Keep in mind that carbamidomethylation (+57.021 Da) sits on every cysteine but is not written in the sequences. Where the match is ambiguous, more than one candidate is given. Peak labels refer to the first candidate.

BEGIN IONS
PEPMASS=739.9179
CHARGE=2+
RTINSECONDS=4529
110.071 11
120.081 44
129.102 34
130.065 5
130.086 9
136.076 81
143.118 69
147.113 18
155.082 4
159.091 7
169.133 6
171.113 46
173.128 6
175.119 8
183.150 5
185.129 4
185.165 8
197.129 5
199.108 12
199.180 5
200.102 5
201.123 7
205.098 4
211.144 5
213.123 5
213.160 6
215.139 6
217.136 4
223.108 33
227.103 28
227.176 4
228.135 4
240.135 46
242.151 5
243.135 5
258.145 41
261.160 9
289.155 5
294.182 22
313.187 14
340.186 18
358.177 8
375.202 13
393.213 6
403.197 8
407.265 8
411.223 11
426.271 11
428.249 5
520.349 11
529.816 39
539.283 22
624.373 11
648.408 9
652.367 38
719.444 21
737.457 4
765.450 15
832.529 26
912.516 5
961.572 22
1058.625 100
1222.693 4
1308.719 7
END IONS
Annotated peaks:
147.113  y1
294.182  y2
407.265  y3
520.349  y4
648.408  y5
719.444  y6
832.529  y7
961.572  y8
1058.625  y9
529.816  y9^2
1308.719  y11
171.113  b2
258.145  b3
129.102  y1-18
130.086  y1-17
240.135  b3-18
403.197  b4-18
143.118  a2
173.128  int. IS-28
185.129  int. LA
199.108  int. PE-28
199.180  int. LI-28
200.102  int. AQ
201.123  int. IS
215.139  int. EL-28
227.103  int. PE
227.176  int. LI
242.151  int. QL
243.135  int. EL
261.160  int. IF
313.187  int. LAQ
340.186  int. PEL
411.223  int. PELA
426.271  int. LAQL
539.283  int. PELAQ
652.367  int. PELAQL
120.081  imm. F
136.076  imm. Y
First choice: GISYPELAQLIFK [almost certain]
Formula: C71H111N15O19
Error: +2.1 ppm
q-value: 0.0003

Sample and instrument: Proteins were proteolysed with trypsin. Instrument and fragmentation method: Orbitrap Exploris 480, HCD.